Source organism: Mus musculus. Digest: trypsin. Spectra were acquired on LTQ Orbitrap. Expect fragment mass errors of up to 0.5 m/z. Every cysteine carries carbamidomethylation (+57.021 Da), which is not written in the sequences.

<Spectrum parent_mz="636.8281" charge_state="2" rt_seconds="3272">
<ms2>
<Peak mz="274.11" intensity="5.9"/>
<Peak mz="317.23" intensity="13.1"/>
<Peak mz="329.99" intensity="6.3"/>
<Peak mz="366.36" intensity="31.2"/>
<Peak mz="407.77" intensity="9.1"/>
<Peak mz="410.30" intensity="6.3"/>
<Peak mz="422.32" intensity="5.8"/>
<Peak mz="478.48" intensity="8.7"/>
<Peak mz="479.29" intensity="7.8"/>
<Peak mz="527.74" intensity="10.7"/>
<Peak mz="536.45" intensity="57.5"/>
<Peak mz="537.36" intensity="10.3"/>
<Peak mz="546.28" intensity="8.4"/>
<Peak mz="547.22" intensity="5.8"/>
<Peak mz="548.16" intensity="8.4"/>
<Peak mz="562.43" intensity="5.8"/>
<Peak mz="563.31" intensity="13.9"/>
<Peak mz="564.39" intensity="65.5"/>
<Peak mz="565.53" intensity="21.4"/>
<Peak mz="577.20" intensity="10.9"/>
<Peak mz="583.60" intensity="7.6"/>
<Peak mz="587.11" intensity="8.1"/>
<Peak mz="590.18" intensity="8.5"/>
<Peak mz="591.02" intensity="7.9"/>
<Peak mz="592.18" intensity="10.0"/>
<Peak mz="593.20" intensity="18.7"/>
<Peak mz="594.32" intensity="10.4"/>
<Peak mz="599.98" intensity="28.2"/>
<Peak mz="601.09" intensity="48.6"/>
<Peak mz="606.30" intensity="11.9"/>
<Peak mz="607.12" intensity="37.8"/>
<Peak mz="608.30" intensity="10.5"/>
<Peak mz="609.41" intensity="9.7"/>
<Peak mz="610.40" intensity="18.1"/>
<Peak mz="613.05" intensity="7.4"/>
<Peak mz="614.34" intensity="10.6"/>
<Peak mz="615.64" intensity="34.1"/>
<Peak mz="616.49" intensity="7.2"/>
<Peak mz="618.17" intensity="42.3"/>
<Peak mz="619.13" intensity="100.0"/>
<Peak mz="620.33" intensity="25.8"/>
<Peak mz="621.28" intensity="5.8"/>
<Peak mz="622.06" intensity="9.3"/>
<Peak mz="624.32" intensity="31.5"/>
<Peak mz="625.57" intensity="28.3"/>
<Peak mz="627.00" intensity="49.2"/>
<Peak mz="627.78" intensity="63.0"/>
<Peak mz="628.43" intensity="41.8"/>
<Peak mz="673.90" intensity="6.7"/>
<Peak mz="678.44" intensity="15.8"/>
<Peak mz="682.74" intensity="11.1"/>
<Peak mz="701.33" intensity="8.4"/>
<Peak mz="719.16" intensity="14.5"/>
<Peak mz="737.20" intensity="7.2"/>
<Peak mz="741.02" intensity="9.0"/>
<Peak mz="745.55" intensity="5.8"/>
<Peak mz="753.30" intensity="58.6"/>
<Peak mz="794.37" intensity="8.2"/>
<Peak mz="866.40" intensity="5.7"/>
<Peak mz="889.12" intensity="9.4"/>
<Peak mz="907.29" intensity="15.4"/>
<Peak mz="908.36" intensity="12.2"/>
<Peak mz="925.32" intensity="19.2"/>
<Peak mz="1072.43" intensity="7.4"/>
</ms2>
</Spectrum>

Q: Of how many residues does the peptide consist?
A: Its length is 12 residues.

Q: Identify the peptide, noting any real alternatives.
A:
#1 VTFSCAAGLGQR[+6.0201] (confident)

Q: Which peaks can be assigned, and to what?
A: 329.99 [b3-H2O], 366.36 [y3], 536.45 [y5], 537.36 [y5 isotope], 577.20 [b5-H2O], 607.12 [y6], 608.30 [y6 isotope], 627.78 [precursor-H2O++], 678.44 [y7], 719.16 [b7-H2O], 737.20 [b7], 794.37 [b8], 907.29 [b9], 925.32 [y9], 1072.43 [y10]